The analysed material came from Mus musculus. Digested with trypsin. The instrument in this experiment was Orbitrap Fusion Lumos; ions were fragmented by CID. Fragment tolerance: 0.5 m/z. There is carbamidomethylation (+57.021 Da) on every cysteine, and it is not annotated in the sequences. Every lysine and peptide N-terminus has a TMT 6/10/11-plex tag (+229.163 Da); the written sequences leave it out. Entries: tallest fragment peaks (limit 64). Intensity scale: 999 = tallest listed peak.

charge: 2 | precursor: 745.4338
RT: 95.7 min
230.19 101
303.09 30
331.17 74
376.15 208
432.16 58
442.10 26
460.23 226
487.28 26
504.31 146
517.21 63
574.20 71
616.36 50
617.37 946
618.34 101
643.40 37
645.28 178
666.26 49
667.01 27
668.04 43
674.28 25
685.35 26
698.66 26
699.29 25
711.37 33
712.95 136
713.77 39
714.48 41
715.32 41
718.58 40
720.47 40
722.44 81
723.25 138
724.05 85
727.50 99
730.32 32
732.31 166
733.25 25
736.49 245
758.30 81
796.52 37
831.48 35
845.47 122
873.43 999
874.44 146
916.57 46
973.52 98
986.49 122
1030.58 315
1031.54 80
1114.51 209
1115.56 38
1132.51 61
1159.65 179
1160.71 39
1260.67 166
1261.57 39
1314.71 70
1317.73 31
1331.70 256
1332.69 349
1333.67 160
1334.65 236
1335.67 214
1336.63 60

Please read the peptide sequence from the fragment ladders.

Precursor m/z = 745.4338, charge = 2+, neutral mass = 1488.853 Da.

Here is the y series, read from the C-terminus and starting from water plus a proton (19.018):
y1 376.15: +357.13 = K(+229.16)
y2 504.31: +128.16 = Q
y3 617.37: +113.06 = L/I
y4 732.31: +114.94 = D
y5 845.47: +113.16 = L/I
y6 916.57: +71.10 = A
y7 973.52: +56.95 = G
y8 1030.58: +57.06 = G
y9 1159.65: +129.07 = E
End of the y ladder to MH+: 330.21 = T with the terminal +229.16

b ladder from the N-terminus, baseline proton = 1.007:
b1 331.17: +330.16 = T with the terminal +229.16
b2 460.23: +129.06 = E
b3 517.21: +56.98 = G
b4 574.20: +56.99 = G
b5 645.28: +71.08 = A
b6 758.30: +113.02 = L/I
b7 873.43: +115.13 = D
b8 986.49: +113.06 = L/I
b9 1114.51: +128.02 = Q
From the final b ion to the whole peptide (MH+ minus water): 357.34 = K(+229.16)

The match is the peptide TEGGALDLQK. Its calculated mass is 1488.855 Da. The ladders do not distinguish L from I.

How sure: very high
What each peak is:
m/z 303.09: a1
m/z 331.17: b1
m/z 376.15: y1
m/z 432.16: a2
m/z 442.10: b2-H2O
m/z 460.23: b2
m/z 504.31: y2
m/z 517.21: b3
m/z 574.20: b4
m/z 617.37: y3
m/z 618.34: y3 13C
m/z 645.28: b5
m/z 714.48: y4-H2O
m/z 730.32: a6
m/z 732.31: y4
m/z 733.25: y4 13C
m/z 736.49: parent-H2O++
m/z 758.30: b6
m/z 845.47: y5
m/z 873.43: b7
m/z 874.44: b7 13C
m/z 916.57: y6
m/z 973.52: y7
m/z 986.49: b8
m/z 1030.58: y8
m/z 1031.54: y8 13C
m/z 1114.51: b9
m/z 1115.56: b9 13C
m/z 1159.65: y9
m/z 1160.71: y9 13C